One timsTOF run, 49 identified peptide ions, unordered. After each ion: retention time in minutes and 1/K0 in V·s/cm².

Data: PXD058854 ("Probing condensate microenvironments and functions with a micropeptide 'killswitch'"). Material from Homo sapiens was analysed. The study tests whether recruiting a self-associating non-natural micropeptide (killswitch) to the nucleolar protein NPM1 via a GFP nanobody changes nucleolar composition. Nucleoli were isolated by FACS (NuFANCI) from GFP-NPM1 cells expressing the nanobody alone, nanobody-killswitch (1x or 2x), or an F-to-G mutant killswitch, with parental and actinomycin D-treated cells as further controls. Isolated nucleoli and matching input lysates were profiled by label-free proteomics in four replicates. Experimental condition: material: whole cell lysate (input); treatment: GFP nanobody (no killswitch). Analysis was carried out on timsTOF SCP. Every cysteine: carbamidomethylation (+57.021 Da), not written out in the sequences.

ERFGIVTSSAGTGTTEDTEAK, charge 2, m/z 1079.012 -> 1/K0 1.230, RT 25.0 min
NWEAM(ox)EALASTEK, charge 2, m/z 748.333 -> 1/K0 1.013, RT 28.4 min
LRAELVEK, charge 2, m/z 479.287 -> 1/K0 0.857, RT 17.1 min
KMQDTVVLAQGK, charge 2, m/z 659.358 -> 1/K0 0.963, RT 20.0 min
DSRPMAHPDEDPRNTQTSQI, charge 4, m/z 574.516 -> 1/K0 0.863, RT 18.5 min
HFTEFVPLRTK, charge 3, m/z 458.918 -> 1/K0 0.765, RT 29.4 min
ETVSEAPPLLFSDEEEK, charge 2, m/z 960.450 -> 1/K0 1.128, RT 42.0 min
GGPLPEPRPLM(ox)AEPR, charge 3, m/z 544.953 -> 1/K0 0.836, RT 28.0 min
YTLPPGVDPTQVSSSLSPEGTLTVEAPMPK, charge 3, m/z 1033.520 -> 1/K0 1.199, RT 50.5 min
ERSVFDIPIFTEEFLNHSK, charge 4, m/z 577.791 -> 1/K0 0.856, RT 56.8 min
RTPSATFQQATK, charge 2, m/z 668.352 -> 1/K0 0.957, RT 14.8 min
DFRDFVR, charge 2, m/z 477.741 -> 1/K0 0.819, RT 29.2 min
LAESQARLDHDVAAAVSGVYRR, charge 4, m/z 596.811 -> 1/K0 0.903, RT 35.5 min
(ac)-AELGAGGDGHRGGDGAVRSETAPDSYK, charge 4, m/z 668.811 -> 1/K0 0.960, RT 20.1 min
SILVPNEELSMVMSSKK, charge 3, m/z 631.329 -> 1/K0 0.899, RT 43.6 min
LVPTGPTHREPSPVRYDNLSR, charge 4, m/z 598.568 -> 1/K0 0.905, RT 22.6 min
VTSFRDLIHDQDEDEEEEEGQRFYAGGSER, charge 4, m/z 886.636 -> 1/K0 1.056, RT 35.2 min
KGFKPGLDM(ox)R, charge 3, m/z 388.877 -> 1/K0 0.719, RT 19.8 min
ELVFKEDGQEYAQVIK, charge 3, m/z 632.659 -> 1/K0 0.888, RT 36.0 min
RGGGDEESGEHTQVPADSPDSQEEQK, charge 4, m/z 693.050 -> 1/K0 0.965, RT 12.9 min
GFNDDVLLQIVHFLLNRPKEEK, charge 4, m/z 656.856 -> 1/K0 0.891, RT 63.0 min
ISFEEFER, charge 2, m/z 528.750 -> 1/K0 0.863, RT 35.8 min
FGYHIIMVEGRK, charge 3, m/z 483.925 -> 1/K0 0.765, RT 30.0 min
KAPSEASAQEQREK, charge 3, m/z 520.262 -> 1/K0 0.827, RT 10.5 min
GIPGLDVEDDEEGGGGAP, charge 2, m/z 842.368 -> 1/K0 1.061, RT 39.6 min
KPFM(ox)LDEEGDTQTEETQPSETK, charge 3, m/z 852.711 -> 1/K0 0.945, RT 23.5 min
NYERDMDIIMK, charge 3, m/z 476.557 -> 1/K0 0.753, RT 31.0 min
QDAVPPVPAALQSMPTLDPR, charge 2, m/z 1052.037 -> 1/K0 1.209, RT 49.1 min
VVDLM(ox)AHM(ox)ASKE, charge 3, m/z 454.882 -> 1/K0 0.735, RT 29.7 min
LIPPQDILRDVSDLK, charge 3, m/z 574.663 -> 1/K0 0.840, RT 50.1 min
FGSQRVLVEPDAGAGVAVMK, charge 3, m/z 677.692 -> 1/K0 0.958, RT 35.9 min
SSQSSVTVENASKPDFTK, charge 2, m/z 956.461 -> 1/K0 1.251, RT 21.2 min
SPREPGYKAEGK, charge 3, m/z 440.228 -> 1/K0 0.802, RT 10.9 min
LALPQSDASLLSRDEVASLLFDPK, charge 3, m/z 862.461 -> 1/K0 1.010, RT 56.7 min
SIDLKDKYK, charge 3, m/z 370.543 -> 1/K0 0.696, RT 15.3 min
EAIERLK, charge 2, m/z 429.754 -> 1/K0 0.805, RT 13.6 min
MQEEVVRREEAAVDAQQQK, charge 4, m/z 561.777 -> 1/K0 0.848, RT 20.3 min
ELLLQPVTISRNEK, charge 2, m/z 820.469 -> 1/K0 1.136, RT 36.1 min
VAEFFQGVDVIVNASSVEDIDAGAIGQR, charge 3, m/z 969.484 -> 1/K0 1.153, RT 59.4 min
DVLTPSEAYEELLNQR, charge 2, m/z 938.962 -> 1/K0 1.140, RT 50.1 min
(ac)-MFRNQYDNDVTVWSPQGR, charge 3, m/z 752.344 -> 1/K0 0.949, RT 44.0 min
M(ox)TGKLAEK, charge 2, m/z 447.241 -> 1/K0 0.811, RT 13.9 min
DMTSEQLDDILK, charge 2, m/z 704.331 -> 1/K0 0.982, RT 42.1 min
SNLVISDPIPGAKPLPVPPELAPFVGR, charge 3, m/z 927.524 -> 1/K0 1.002, RT 59.0 min
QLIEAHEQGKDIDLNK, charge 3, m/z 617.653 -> 1/K0 0.904, RT 21.6 min
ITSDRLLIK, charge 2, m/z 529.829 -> 1/K0 0.875, RT 23.9 min
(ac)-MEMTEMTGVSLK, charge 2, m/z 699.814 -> 1/K0 1.019, RT 47.3 min
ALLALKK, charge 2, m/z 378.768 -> 1/K0 0.745, RT 21.2 min
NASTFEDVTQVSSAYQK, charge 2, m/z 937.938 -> 1/K0 1.127, RT 32.8 min